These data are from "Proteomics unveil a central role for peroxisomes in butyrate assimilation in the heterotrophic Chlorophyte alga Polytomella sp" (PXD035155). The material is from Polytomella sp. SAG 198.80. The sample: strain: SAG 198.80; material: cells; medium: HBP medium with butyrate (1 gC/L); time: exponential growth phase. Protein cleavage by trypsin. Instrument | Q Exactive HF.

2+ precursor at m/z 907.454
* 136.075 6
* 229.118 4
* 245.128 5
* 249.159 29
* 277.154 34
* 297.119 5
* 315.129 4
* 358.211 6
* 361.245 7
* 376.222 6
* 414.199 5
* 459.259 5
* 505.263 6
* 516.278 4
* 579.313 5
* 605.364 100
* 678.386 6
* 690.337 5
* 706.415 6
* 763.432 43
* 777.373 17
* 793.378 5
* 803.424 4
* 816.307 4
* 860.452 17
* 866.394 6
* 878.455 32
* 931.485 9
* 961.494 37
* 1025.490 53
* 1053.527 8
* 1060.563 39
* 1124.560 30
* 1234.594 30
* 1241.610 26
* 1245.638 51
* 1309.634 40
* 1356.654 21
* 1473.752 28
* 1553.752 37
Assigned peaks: y3 at 361.245, y5 at 605.364, y6 at 706.415, y7 at 763.432, y8 at 878.455, y9 at 1025.490, y10 at 1124.560, y12 at 1309.634, b2 at 277.154, b3 at 376.222, b4 at 505.263, b6 at 690.337, y8-H2O at 860.452, y9-CH4SO at 961.494, y10-CH4SO at 1060.563, y11-H2O at 1234.594, y12-CH4SO at 1245.638, y14-CH4SO at 1473.752, b3-H2O at 358.211, a2 at 249.159, int(VE) at 229.118, int(PF) at 245.128, int(EGQ-H2O) at 297.119, int(EGQ) at 315.129, int(VEGQ) at 414.199, int(TPFI) at 459.259, imm(Y) at 136.075
Peptide: IYVEGQVM[Oxidation]N[Deamidated]GTPFITK
Confidence in the match: almost certain, 99%
Monoisotopic mass: 1812.8968 Da
Bond coverage: 10 of 15
Neutral mass: 1812.893 Da
Residues whose order the peaks leave open: I1-Y2, G5-Q6, P12-F13, I14-K16